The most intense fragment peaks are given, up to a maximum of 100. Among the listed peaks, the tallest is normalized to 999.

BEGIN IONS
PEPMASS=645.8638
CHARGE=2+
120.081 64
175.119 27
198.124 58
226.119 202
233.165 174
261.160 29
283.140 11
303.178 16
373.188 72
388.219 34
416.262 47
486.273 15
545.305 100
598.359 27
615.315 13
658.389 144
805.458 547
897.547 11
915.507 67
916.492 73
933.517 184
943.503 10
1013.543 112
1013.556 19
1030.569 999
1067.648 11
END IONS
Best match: FIPQFIELQR - confident
Calculated monoisotopic mass: 1289.7132 Da
Precursor mass error: -0.1 ppm
Explained intensity: 96%
Backbone bonds with an ion: 8 of 9
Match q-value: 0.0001
Protein: Dolichol-phosphate mannosyltransferase subunit 1 (LOC113494321, A0A7E5VJP1)
Location: 116-125
Species: Trichoplusia ni
Residues the ladder does not order: F1-I2
Interpreted peaks:
y8	1030.57
y6	805.46
int. PQ	226.12
y7	933.52
a2	233.17
y5	658.39
y8-NH3	1013.54
y4	545.31
y7-NH3	916.49
int. PQF	373.19
y7-H2O	915.51
imm(F)	120.08
int. PQ-CO	198.12
y3	416.26
b2	261.16
y1	175.12
y2	303.18
b4	486.27
int. PQFIE	615.32

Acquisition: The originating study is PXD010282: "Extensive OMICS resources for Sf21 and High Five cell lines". Species listed for the study: Spodoptera frugiperda and Trichoplusia ni. Experimental condition: strain: High Five; material: cells; extract: tryptic peptides, high pH reversed-phase prefractionated; method: MaxQuant Andromeda peak list, HCD FTMS. Protease for the digest: trypsin. The peak lists were processed by MaxQuant, which moves fragments of known charge to their 1+ m/z.